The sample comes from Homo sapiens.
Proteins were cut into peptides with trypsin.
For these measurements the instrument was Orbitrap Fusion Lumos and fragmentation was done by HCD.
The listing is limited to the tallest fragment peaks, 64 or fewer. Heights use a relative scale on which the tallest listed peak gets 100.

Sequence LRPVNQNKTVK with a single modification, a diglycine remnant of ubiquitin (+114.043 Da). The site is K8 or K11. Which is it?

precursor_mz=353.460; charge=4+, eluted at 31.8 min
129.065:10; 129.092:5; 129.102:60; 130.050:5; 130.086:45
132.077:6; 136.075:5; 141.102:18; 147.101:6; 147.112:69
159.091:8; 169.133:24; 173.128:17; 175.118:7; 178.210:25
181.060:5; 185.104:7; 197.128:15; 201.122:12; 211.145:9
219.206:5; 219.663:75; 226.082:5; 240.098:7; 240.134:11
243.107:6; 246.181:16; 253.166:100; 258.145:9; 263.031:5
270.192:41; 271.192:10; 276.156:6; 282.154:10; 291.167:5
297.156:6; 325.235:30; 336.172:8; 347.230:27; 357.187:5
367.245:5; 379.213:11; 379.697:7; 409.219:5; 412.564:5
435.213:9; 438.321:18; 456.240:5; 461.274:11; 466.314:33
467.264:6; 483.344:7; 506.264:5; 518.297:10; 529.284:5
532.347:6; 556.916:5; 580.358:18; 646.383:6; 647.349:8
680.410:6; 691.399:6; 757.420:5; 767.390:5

site: K8 | peptide: LRPVNQNK[GG]TVK. Ion(s) y1 at 147.112, y2 at 246.181 and y3 at 347.230: match for K8, no match for K11.

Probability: 99%
Explained peaks:
mz,ion
129.102,y1-H2O
130.086,y1-NH3
147.112,y1
173.128,internal TV-CO
175.118,b3-H2O++
197.128,y4+++
201.122,internal TV
243.107,internal NQ
246.181,y2
253.166,b2-NH3
270.192,b2
347.230,y3
357.187,internal NK[GG]
367.245,b3
438.321,a4
466.314,b4
580.358,b5